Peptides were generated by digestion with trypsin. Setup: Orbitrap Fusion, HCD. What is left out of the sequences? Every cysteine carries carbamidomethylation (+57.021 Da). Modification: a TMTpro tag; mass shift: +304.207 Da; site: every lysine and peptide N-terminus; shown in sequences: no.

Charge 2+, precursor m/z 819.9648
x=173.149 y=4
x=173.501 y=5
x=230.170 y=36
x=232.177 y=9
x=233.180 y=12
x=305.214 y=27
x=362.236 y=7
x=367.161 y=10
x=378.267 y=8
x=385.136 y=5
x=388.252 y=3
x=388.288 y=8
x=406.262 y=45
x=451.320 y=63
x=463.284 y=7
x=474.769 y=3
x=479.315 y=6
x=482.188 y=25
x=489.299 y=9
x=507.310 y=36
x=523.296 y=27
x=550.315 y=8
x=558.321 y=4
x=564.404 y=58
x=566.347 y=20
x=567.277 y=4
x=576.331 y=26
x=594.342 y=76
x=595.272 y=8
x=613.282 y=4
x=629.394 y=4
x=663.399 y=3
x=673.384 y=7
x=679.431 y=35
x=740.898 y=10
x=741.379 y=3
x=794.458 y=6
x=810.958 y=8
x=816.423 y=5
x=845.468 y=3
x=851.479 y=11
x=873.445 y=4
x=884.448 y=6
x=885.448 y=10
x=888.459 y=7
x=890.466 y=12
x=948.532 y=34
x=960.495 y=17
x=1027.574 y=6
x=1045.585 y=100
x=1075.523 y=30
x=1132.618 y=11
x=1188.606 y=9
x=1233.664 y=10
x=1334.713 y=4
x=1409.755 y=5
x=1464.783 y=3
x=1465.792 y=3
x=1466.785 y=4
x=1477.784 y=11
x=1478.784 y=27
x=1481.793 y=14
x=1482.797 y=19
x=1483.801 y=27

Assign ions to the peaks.
- y1, 451.320
- y2, 564.404
- y3, 679.431
- y4, 794.458
- y5, 851.479
- y6, 948.532
- y6(2+), 474.769
- y7, 1045.585
- y7(2+), 523.296
- y8, 1132.618
- y9, 1233.664
- b1, 406.262
- b2, 507.310
- b3, 594.342
- b6, 845.468
- b7, 960.495
- b8, 1075.523
- b9, 1188.606
- y7-H2O, 1027.574
- b2-H2O, 489.299
- b3-H2O, 576.331
- b4-H2O, 673.384
- a1, 378.267
- a2, 479.315
- a3, 566.347
- precursor-H2O(2+), 810.958
- internal PPGD, 367.161
- internal PGDD, 385.136
- internal PPGDD, 482.188
- internal PPGDDI, 595.272
- tag ion, 305.214

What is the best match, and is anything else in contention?
TTSPPGDDIK (very high)

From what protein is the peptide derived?
Dedicator of cyto-kinesis 1 (Dock1, A0ABK0LYE1), residues 1407 to 1416 (shared; other genes: 1).